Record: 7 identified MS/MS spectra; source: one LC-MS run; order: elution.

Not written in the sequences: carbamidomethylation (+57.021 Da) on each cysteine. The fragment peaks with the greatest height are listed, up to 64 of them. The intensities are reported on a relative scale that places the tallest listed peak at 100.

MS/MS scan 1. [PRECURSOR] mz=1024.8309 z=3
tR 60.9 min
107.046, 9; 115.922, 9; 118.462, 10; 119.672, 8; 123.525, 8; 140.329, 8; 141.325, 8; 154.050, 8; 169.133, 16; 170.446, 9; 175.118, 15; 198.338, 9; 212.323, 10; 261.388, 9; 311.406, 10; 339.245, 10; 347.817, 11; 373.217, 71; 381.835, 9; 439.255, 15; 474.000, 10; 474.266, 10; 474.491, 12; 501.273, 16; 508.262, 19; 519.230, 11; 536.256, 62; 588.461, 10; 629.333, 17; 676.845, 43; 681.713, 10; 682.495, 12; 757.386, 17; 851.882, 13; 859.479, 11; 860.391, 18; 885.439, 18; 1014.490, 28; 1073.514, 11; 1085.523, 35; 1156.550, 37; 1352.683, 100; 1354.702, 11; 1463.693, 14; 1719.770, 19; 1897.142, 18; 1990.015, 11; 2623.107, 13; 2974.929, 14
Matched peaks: y1 +R 175.118, y3 +PT 373.217, y4 +Q 501.273, y5 +Q 629.333, y6 +Q 757.386, y7 +Q 885.439, y8 +E 1014.490, y9 +A 1085.523, y10 +A 1156.550, y12 +PV 1352.683, y12^2 676.845, b5 536.256, b8 +PIL 859.479, b14 1463.693, b16 +QQ 1719.770, b16^2 860.391, b5-NH3 519.230, b16-NH3^2 851.882, a5 508.262, internal PILD 439.255
Peptide: GHQNVPILDGESSEQQPVAAEQQQQPTR with an M+1 precursor
P(correct): 90%
Alternative assignments: none

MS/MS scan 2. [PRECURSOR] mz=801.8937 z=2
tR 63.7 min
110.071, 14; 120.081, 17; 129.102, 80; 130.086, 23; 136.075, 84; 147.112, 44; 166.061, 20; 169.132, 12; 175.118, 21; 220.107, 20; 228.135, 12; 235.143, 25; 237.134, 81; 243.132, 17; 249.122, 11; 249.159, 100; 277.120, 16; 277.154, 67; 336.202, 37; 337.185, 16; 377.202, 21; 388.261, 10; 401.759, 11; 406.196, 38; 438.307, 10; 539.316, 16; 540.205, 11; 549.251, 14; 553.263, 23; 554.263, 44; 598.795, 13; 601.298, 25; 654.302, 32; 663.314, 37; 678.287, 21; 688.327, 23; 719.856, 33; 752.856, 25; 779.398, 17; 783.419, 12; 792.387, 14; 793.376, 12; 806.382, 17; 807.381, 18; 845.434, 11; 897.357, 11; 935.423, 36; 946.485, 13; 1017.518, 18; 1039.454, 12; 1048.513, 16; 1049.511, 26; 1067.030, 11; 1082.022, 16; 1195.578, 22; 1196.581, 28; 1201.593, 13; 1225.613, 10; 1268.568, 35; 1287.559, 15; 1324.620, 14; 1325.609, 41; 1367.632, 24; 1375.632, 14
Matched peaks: y1 +K 147.112, y3 +TE 377.202, y5 +GD 549.251, y6 +E 678.287, y7 +K 806.382, y8 +E 935.423, y9 +I 1048.513, y10 +F 1195.578, y11 +E 1324.620, b2 +YL 277.154, b3 +E 406.196, b4 +F 553.263, b11 1325.609, b11^2 663.314, y1-H2O 129.102, y1-NH3 130.086, b11-H2O^2 654.302, a2 249.159, internal LE 243.132, imm. F 120.081, imm. Y 136.075, b4 isotope 554.263, y7 isotope 807.381, y9 isotope 1049.511, y10 isotope 1196.581
Peptide: YLEFIEKEGDTEK with an M+2 precursor
P(correct): 99%
Alternative assignments: none

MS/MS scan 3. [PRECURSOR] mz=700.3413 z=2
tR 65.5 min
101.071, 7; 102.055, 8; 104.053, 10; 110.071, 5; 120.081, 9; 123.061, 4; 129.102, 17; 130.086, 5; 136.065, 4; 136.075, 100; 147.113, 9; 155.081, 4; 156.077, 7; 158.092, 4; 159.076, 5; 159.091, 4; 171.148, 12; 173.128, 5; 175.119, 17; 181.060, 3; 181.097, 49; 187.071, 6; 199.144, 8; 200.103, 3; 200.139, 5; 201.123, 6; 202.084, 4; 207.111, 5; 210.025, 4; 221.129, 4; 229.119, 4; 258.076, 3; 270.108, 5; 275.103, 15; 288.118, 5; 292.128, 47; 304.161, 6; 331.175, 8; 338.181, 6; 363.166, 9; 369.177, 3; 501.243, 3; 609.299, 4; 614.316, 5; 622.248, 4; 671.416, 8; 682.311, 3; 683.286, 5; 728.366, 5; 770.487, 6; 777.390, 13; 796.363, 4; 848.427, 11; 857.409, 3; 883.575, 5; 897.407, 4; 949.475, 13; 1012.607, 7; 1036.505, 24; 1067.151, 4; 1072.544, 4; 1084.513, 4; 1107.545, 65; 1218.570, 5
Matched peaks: y1 +R 175.119, y2 +Y 338.181, y3 +Y 501.243, y5 +YL 777.390, y6 +A 848.427, y7 +T 949.475, y8 +S 1036.505, y9 +A 1107.545, b2 +YQ 292.128, b3 +A 363.166, y1-NH3 158.092, y10-NH3 1218.570, y10-H2O^2 609.299, b2-NH3 275.103, internal AS 159.076, internal QA 200.103, imm. Q 101.071, imm. Y 136.075
Peptide: YQASTAYLYYR with an M+1 precursor
P(correct): 99%
Alternative assignments: none

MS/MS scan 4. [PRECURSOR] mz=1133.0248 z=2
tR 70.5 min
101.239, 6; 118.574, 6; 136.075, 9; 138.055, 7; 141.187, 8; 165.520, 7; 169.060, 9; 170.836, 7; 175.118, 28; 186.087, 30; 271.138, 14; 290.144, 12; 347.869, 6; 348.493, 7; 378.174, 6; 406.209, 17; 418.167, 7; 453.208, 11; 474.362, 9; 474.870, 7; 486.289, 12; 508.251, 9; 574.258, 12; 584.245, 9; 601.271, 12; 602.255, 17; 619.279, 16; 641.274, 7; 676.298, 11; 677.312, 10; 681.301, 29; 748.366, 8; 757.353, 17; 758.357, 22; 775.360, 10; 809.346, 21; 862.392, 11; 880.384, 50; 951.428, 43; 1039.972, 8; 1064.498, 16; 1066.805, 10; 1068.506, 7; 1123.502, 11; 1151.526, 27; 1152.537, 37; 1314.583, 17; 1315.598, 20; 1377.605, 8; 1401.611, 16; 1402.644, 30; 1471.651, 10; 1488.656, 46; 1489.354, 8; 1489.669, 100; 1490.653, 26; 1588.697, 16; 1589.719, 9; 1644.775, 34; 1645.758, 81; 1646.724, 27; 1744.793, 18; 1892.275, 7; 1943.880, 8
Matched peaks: y1 +R 175.118, y2 +D 290.144, y3 +Y 453.208, y5 +NN 681.301, y6 +Q 809.346, y7 +A 880.384, y8 +A 951.428, y9 +L 1064.498, y10 +S 1151.526, y11 +Y 1314.583, y12 +S 1401.611, y13 +S 1488.656, y15 +GV 1644.775, b2 +GQ 186.087, b7 619.279, b8 +G 676.298, b9 +V 775.360, b10 +S 862.392, y13-NH3 1471.651, b2-NH3 169.060, b7-H2O 601.271, b7-NH3 602.255, b9-H2O 757.353, b9-NH3 758.357, precursor-NH3^2 1123.502, internal AAQ 271.138, imm. Y 136.075, y10 isotope 1152.537, y13 isotope 1489.669
Peptide: GQYGGGVGVSSYSLAAQNNYDR with an M+2 precursor
P(correct): 99%
Alternative assignments: none

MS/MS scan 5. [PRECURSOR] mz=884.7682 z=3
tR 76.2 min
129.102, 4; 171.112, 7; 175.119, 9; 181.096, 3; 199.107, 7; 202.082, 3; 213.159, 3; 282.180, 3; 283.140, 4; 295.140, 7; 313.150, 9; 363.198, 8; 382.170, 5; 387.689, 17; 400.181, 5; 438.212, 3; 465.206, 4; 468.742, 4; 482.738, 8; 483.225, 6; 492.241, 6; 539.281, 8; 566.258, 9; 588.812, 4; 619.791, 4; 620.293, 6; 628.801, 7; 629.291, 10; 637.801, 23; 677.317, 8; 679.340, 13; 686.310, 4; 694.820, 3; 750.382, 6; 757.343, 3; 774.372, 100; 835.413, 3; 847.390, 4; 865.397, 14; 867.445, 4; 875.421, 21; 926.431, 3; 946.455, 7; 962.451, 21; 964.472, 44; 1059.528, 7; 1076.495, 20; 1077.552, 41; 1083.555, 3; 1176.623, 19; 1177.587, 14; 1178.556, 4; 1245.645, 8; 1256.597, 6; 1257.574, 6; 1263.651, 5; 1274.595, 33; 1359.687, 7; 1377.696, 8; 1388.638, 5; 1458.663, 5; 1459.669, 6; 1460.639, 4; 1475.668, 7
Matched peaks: y1 +R 175.119, y3 +ST 363.198, y4 +E 492.241, y5 +Q 620.293, y6 +G 677.317, y7 +P 774.372, y7^2 387.689, y8 +T 875.421, y8^2 438.212, y9 +S 962.451, y10 +N 1076.495, y12 +PT 1274.595, y12^2 637.801, y13 +N 1388.638, y13^2 694.820, y14 +S 1475.668, b5 566.258, b6 +I 679.340, b7 +A 750.382, b8 +D 865.397, b9 +V 964.472, b9^2 482.738, b10 +L 1077.552, b10^2 539.281, b11 +V 1176.623, b11^2 588.812, b12 +S 1263.651, b13 +N 1377.696, y7-NH3 757.343, y12-H2O 1256.597, y12-NH3 1257.574, y12-H2O^2 628.801, y12-NH3^2 629.291, y13-NH3^2 686.310, y16-H2O^2 835.413, b8-H2O 847.390, b9-H2O 946.455, b12-H2O 1245.645, b13-H2O 1359.687, internal AV 171.112, internal PT-H2O 181.096, internal PT 199.107, internal SN 202.082, internal VL 213.159, internal PGQ 283.140, internal NPT-H2O 295.140, internal NPT 313.150, internal SNPT 400.181
Peptide: EAVEHIADVLVSNPTNSTPGQESTR with an M+1 precursor
P(correct): 99%
Alternative assignments: none

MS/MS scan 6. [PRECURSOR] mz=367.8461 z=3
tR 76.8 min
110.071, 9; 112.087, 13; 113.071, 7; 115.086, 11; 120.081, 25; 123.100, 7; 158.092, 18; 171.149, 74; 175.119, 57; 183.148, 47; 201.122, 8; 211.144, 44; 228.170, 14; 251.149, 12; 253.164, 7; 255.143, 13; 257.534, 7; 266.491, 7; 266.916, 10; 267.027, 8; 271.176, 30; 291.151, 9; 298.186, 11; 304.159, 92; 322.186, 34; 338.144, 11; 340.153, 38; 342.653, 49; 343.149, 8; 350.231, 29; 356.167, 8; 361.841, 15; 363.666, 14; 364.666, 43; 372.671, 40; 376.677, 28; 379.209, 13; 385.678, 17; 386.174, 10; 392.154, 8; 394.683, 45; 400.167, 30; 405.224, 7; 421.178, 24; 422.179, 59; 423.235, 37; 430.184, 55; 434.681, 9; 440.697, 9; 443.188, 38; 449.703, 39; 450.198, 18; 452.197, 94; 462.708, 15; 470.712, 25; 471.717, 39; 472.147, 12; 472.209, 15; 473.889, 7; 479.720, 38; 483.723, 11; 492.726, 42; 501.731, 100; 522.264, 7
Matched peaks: y1 +R 175.119, y2 +F 322.186, y3 +T 423.235, y5^2 +VD[Cation:Ca] 338.144, y6^2 +I 394.683, y7^2 +D 452.197, y8^2 +V 501.731, y1-NH3 158.092, y3-H2O 405.224, y6-H2O^2 385.678, y6-NH3^2 386.174, y7-H2O^2 443.188, y8-H2O^2 492.726, a2 171.149, precursor-H2O^3 361.841, imm. R-NH3 112.087, imm. F 120.081
Peptide: VVDIVDTFR and a calcium ion in place of two protons (+37.947 Da), position not fixed by the fragments
P(correct): 90%
Alternative assignments: none

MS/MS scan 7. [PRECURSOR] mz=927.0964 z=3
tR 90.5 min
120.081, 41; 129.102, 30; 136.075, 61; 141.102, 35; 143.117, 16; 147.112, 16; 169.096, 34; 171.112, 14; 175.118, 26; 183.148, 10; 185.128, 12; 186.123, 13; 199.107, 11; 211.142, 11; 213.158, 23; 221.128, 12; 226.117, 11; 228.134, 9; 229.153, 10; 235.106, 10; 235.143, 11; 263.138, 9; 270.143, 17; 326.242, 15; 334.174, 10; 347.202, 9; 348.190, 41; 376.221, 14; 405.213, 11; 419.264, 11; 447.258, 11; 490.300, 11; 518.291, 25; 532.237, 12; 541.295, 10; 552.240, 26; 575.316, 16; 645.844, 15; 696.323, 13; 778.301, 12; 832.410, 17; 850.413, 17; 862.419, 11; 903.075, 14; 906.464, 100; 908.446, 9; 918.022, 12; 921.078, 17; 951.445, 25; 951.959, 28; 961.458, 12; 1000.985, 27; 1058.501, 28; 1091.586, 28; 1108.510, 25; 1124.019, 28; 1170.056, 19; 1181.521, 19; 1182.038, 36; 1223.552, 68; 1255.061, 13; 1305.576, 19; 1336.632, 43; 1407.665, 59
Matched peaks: y1 +R 175.118, y6 696.323, y7^2 +I 405.213, y8 +P 906.464, y10 +GK 1091.586, y12^2 +AQ 645.844, y15^2 +FFD 850.413, y17^2 +SD 951.445, y18^2 +V 1000.985, y19^2 +D 1058.501, y20^2 +M 1124.019, y21^2 +D 1181.521, y22^2 +F 1255.061, y23^2 +T 1305.576, y24^3 +P 903.075, b2 +AP 169.096, b3 +T 270.143, b5 +FD 532.237, b7 +MD 778.301, a2 141.102, precursor-NH3^3 921.078, internal PT-CO 171.112, internal PI-CO 183.148, internal GK 186.123, internal PT 199.107, internal PI 211.142, imm. F 120.081, imm. Y 136.075
Peptide: APTFDMDVSDFFDAQGKPISYEAAR with an M+1 precursor
P(correct): 99%
Alternative assignments: none

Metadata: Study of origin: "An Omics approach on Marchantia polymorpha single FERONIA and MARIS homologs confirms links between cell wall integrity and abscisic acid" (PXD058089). Species sampled: Marchantia polymorpha. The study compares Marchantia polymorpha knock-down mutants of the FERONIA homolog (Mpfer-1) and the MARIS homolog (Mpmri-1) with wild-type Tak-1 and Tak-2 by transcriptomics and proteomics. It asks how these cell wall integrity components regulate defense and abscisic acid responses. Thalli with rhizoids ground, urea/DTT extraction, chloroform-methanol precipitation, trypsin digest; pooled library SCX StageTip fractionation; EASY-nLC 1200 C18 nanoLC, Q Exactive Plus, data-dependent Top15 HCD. Experimental condition: run type: fraction series; material: thallus with rhizoids; pooled conditions: Tak-1, Tak-2, Mpfer-1, Mpmri-1; extract: strong cation exchange fractionation; fraction: SCX fraction 7. Enzymatic digestion was performed using trypsin. MS/MS on Q Exactive Plus, fragmentation by HCD.